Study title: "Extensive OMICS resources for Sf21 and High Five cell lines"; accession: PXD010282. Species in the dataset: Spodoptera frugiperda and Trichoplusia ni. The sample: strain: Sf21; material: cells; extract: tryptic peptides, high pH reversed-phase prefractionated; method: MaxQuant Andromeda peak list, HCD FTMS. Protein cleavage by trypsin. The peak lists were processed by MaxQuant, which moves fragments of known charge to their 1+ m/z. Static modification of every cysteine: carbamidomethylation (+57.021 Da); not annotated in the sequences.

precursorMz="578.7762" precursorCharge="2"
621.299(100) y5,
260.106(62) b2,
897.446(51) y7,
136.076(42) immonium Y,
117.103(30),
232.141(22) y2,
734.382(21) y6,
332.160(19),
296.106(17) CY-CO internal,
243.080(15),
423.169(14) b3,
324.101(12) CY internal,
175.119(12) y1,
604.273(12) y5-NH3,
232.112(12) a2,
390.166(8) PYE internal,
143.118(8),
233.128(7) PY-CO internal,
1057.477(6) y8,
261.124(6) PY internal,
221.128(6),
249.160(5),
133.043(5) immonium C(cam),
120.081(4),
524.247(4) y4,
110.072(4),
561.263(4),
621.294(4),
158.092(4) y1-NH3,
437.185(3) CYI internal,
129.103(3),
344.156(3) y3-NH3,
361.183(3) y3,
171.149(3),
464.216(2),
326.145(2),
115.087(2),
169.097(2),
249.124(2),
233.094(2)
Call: VCYIPYEGR, probability 0.99
Modified residues: only the fixed ones
Calculated monoisotopic mass: 1155.5383 Da
Precursor error: -0.4 ppm
Precursor neutral mass: 1155.538 Da
Residues whose order the peaks leave open: none